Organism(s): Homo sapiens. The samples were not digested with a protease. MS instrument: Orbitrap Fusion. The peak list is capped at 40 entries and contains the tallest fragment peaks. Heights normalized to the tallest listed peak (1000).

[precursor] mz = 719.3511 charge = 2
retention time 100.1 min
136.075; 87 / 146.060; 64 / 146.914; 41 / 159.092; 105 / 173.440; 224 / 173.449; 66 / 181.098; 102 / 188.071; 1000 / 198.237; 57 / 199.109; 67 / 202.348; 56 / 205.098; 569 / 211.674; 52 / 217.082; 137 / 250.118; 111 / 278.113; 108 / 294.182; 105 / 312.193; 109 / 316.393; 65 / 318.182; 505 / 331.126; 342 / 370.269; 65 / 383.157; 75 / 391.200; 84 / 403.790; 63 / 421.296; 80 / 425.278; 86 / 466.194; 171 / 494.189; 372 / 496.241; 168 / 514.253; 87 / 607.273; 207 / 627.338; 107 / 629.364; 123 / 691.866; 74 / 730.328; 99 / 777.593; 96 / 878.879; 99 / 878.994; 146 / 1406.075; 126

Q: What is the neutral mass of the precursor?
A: The expression (m/z − 1.00728) × 2 evaluates to 1436.688 Da.

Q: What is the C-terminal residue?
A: W (tryptophan).

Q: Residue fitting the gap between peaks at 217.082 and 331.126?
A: That is a gap of 114.044, so it matches asparagine (N) (residue mass 114.043).

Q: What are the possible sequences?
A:
* SENYISDPTILW (prob. 0.99)

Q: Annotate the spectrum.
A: 205.098 is y1; 318.182 is y2; 494.189 is b4; 331.126 is b3; 607.273 is b5; 466.194 is a4; 217.082 is b2; 629.364 is y5; 312.193 is internal PTI; 159.092 is imm. W; 294.182 is internal PTI-H2O; 136.075 is imm. Y; 425.278 is internal PTIL; 391.200 is internal NYI

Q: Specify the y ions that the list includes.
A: y1, y2 and y5.